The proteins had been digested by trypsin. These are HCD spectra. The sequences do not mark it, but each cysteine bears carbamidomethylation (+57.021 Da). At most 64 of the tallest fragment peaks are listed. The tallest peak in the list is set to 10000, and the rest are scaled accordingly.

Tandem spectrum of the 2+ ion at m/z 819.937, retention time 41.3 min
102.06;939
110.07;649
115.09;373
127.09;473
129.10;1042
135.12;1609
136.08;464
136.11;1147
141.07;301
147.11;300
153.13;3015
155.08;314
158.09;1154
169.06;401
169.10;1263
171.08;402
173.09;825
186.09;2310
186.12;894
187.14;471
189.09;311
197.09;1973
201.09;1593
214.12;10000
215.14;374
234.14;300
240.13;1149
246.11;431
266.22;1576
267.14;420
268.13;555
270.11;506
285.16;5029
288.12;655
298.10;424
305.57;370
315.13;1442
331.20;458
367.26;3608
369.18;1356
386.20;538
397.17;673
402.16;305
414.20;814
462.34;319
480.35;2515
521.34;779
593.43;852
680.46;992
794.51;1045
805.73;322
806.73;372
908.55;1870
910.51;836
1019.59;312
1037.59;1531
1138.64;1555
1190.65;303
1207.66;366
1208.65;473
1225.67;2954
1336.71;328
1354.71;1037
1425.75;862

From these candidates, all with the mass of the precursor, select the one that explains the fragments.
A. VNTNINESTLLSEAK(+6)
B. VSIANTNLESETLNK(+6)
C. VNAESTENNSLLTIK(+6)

The peptide is VNAESTENNSLLTIK(+6) (C). Matched b and y ions stand at 3 for A, 1 for B and 16 for C.

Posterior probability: 0.99
Peak assignments: 153.13 y1, 266.22 y2, 367.26 y3, 480.35 y4, 593.43 y5, 680.46 y6, 794.51 y7, 908.55 y8, 1037.59 y9, 1138.64 y10, 1225.67 y11, 1354.71 y12, 1425.75 y13, 214.12 b2, 285.16 b3, 414.20 b4, 135.12 y1-H2O, 136.11 y1-NH3, 462.34 y4-H2O, 1019.59 y9-H2O, 1207.66 y11-H2O, 1208.65 y11-NH3, 1336.71 y12-H2O, 197.09 b2-NH3, 267.14 b3-H2O, 268.13 b3-NH3, 397.17 b4-NH3, 186.12 a2, 386.20 a4, 158.09 NA-CO internal, 171.08 ST-H2O internal, 173.09 AE-CO internal, 186.09 NA internal, 187.14 LT-CO internal, 189.09 ST internal, 201.09 AE internal, 215.14 LT internal, 270.11 AES-H2O internal, 288.12 AES internal, 315.13 NAE internal, 402.16 NAES internal, 102.06 imm E